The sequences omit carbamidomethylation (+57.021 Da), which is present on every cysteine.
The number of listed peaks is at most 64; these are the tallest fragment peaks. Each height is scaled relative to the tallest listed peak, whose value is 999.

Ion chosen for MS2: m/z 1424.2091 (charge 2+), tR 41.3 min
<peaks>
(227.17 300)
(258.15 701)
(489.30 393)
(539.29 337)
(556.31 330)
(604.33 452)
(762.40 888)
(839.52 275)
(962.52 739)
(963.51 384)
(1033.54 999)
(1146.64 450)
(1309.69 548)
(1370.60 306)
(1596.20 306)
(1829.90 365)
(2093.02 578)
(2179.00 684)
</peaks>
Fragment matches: y4 489.30, y5 +D 604.33, y7 +SA 762.40, y9 +SL 962.52, y10 +A 1033.54, y11 +L 1146.64, y12 +Y 1309.69, y16 1829.90, y19 +SFD 2179.00, b3 +SGI 258.15, b6 +IQG 556.31, b6-17 539.29, int(II) 227.17
Peptide call: SGIIQGISFDNNYEYLASLSADQTLK
Confidence in the match: probable
PTMs: none | Formula: C126H195N31O44 | Calculated mass: 2846.3974 Da | Precursor mass error: +2.2 ppm | Share of listed intensity explained: 80% | Backbone bonds with an ion: 11 of 25 | Order not fixed by the main ion series: S1-I3, I4-G6, S8-D10, N11-E14, S18-L19, S20-A21, Q23-K26

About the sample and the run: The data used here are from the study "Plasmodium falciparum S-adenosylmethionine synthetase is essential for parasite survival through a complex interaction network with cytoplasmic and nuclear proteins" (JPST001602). The sample: organism: Plasmodium falciparum; strain: NF54; extract: streptavidin pull-down of biotinylated proteins; method: nanoLC-MS/MS Orbitrap Exploris 480 DDA positive mode. The digest was prepared with trypsin. Precursor fragmentation: HCD.